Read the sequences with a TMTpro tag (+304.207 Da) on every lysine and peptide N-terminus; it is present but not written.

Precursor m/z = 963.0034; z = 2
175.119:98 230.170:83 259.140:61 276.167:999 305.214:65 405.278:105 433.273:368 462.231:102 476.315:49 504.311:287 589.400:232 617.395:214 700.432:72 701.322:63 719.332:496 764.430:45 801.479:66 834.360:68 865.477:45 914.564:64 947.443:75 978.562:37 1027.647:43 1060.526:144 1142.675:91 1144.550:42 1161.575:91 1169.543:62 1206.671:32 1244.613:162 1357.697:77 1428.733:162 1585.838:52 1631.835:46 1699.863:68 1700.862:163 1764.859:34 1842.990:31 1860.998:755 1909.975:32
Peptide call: QAIM[+15.9949]TILDQEADTR, 0.99
Mods: oxidation on M4 | Monoisotopic mass: 1923.9896 Da | Precursor error: +1.4 ppm | Cleavages seen: 11 of 13 | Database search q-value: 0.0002 | Protein: Meprin A subunit alpha (Mep1a, P28825) | Residues: 506-519 | Species: Mus musculus | Order taken from the database: Q9-E10, A11-D12
Ions assigned:
175.119 98 y1
230.170 83 ?
259.140 61 y2-NH3
276.167 999 y2
305.214 65 intact tag
405.278 105 a1
433.273 368 b1
462.231 102 y4
476.315 49 a2
504.311 287 b2
589.400 232 a3
617.395 214 b3
700.432 72 b4-CH4SO
701.322 63 y6-H2O
719.332 496 y6
764.430 45 b4
801.479 66 b5-CH4SO
834.360 68 y7
865.477 45 b5
914.564 64 b6-CH4SO
947.443 75 y8
978.562 37 b6
1027.647 43 b7-CH4SO
1060.526 144 y9
1142.675 91 b8-CH4SO
1144.550 42 y10-NH3
1161.575 91 y10
1169.543 62 ?
1206.671 32 b8
1244.613 162 y11-CH4SO
1357.697 77 y12-CH4SO
1428.733 162 y13-CH4SO
1585.838 52 b12-CH4SO
1631.835 46 b12-H2O
1699.863 68 ?
1700.862 163 ?
1764.859 34 ?
1842.990 31 ?
1860.998 755 ?
1909.975 32 ?

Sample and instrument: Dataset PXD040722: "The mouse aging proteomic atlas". Material from Mus musculus was analysed. The sample: strain: C57BL/6J; genotype: wild type; mixed in run: ages 6, 15, 24 and 30 months. Peptides were produced with trypsin as the protease. Acquired on Orbitrap Fusion Lumos.